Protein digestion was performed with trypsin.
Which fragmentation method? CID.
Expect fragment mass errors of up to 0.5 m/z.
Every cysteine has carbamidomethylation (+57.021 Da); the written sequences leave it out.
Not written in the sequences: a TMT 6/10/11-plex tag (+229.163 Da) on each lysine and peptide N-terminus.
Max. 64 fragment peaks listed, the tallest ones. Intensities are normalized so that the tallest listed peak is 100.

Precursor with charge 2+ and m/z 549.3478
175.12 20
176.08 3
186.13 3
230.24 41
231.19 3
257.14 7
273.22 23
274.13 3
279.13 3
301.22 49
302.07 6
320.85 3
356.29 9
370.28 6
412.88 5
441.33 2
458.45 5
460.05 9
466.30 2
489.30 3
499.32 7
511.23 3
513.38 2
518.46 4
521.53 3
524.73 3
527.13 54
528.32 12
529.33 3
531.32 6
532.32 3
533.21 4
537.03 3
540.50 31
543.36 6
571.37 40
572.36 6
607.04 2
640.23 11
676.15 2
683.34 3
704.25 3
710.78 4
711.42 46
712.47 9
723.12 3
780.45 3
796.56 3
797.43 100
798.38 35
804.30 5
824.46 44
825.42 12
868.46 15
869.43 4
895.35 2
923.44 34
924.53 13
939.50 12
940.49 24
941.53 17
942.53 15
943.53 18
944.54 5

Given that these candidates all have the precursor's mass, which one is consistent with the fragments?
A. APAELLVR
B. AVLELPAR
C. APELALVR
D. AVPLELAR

Chosen: C (APELALVR). The matched b and y ions number 7 for A, 5 for B, 11 for C and 4 for D.

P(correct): 99%
Peak assignments: {"y1 +R": 175.12, "y2 +V": 274.13, "y5 +LAL": 571.37, "y7 +PE": 797.43, "b1 +A": 301.22, "b3 +PE": 527.13, "b4 +L": 640.23, "b5 +A": 711.42, "b6 +L": 824.46, "b7 +V": 923.44, "y2-17": 257.14, "y4-17": 441.33, "y7-17": 780.45, "a1": 273.22, "a3": 499.32, "p-18^2+": 540.50, "b3 13C": 528.32, "y5 13C": 572.36, "b5 13C": 712.47, "y7 13C": 798.38, "b6 13C": 825.42, "b7 13C": 924.53}